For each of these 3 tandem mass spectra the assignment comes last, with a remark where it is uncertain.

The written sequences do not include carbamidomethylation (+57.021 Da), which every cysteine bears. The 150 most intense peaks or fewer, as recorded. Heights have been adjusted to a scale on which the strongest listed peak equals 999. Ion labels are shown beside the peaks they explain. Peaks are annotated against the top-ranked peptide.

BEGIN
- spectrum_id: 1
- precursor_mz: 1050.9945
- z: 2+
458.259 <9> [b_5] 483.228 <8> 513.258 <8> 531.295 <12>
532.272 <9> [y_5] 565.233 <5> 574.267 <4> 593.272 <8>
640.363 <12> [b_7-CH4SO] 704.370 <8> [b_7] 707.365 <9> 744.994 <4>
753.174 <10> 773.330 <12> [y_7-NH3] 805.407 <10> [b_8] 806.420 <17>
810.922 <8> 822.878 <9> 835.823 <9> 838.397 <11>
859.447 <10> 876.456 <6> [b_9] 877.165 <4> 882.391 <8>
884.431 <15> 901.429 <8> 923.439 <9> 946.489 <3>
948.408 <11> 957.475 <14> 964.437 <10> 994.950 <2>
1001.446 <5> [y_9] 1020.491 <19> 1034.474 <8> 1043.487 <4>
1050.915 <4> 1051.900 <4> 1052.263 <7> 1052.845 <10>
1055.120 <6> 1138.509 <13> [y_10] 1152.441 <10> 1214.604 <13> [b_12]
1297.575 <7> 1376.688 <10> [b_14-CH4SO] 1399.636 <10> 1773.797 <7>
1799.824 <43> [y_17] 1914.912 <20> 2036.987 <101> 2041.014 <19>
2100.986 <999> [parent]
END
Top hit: STIGVM[Oxidation]VTASHNPEEDNGVK
Est. probability: 60%
Runners-up: n/a

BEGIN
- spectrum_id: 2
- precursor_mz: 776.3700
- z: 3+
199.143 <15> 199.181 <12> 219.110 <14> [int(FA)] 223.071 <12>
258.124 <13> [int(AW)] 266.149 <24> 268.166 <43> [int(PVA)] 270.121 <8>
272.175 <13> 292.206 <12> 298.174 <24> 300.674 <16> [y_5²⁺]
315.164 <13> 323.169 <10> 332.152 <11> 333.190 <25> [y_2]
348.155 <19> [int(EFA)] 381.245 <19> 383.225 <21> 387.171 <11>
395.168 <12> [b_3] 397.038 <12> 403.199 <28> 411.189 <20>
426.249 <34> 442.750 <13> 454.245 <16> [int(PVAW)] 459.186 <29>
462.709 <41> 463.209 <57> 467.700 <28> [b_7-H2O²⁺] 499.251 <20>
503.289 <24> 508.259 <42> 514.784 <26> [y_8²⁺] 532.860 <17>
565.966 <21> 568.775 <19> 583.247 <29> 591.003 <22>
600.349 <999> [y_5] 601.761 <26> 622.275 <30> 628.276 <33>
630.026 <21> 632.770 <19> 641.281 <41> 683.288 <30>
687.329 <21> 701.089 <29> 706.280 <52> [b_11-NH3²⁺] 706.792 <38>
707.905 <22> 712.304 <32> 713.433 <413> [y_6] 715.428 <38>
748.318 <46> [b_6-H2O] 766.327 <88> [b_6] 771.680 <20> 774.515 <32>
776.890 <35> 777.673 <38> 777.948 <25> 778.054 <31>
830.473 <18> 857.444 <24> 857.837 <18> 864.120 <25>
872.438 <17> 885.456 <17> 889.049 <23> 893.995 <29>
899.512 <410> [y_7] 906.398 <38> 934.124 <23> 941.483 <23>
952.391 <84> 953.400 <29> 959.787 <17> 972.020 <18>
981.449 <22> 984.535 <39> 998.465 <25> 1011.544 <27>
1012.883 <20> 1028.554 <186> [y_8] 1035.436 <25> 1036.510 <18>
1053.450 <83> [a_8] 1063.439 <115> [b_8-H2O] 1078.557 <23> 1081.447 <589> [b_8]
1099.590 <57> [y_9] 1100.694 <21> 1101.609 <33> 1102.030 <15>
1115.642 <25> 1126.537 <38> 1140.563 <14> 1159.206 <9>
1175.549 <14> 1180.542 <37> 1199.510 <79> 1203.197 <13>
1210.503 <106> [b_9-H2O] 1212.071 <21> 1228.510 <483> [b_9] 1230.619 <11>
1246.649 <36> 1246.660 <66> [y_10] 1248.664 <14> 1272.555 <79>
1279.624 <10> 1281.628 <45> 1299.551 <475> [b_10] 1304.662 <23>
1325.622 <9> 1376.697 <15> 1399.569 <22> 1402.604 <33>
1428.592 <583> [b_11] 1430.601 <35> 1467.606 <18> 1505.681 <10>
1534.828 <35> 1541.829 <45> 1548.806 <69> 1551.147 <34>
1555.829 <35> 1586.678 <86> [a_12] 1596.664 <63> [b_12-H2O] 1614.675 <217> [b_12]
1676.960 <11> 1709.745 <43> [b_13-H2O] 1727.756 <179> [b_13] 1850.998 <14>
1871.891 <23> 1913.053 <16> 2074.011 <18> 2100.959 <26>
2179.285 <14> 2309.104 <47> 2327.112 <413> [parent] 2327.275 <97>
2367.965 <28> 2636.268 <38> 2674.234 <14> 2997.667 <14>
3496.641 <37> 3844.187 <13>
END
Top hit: EQHHSFWEFAEWIPVAWK
Est. probability: 99%
Runners-up: n/a
Theoretical neutral mass: 2326.0960 Da; Order taken from the database: E1-H3, H4-F6, W7-E8, P14-A16, W17-K18

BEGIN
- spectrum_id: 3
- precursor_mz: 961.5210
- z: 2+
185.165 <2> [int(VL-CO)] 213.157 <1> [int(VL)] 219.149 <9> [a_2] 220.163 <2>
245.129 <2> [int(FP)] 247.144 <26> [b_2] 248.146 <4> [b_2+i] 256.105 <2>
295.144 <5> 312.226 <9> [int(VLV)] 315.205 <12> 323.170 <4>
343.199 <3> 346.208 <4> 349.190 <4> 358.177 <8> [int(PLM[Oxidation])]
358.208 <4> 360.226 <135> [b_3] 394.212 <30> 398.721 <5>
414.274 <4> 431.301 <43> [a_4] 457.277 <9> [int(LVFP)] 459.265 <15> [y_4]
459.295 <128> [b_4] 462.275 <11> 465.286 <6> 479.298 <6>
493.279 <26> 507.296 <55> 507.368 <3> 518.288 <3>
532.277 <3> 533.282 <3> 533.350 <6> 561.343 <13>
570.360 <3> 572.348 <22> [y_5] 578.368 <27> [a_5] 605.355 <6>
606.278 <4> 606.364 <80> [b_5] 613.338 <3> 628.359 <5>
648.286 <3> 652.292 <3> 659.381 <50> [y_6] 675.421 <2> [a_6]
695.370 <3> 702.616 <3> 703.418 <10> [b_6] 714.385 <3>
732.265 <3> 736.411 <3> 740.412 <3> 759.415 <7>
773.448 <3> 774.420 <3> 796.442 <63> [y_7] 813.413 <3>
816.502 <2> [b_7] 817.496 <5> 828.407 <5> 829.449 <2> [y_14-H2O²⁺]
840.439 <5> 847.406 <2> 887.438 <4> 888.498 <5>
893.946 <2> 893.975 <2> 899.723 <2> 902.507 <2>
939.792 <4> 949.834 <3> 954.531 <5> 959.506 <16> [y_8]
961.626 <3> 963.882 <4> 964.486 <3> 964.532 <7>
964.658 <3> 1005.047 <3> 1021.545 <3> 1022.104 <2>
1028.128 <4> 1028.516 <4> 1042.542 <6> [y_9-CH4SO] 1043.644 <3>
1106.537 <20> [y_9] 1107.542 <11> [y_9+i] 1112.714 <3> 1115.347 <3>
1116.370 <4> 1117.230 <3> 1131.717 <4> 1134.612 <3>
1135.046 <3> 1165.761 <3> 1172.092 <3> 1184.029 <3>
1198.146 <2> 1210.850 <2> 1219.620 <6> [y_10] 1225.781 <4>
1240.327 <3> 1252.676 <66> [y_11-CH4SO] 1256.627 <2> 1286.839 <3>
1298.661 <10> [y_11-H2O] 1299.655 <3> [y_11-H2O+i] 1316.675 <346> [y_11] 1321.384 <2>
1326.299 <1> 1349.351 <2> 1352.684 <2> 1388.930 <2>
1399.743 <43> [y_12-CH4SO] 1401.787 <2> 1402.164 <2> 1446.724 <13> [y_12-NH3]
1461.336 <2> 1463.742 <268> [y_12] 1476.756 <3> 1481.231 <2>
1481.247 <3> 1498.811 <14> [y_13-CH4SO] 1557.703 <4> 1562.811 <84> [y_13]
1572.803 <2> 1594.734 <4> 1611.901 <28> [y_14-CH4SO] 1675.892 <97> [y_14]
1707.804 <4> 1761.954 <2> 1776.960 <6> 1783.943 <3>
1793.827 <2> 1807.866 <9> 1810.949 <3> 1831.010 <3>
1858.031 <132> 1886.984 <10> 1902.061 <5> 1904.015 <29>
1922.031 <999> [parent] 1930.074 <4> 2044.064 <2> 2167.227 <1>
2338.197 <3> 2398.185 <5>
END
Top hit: FVLVFPLM[Oxidation]YHSLNGIR
Est. probability: 99%
Runners-up: n/a
Theoretical neutral mass: 1921.0284 Da; Protein's organism: Mus musculus; Order taken from the database: F1-V2, N13-R16

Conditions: Sample: Mus musculus. The study examines the role of Lima1 in mouse embryos and pluripotent stem cells, including its control by the naive pluripotency circuit and its function in membrane blebbing and mitochondrial energetics. This proteomics dataset identifies potential Lima1 interactors by proximity-dependent biotinylation followed by enrichment of biotinylated peptides. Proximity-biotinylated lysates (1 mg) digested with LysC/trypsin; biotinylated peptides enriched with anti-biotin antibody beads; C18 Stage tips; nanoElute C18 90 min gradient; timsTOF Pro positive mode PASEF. Enzymatic digestion was performed using trypsin. The mass spectrometer was timsTOF Pro. Fragment m/z values are singly charged equivalents where a charge could be assigned, and as recorded otherwise.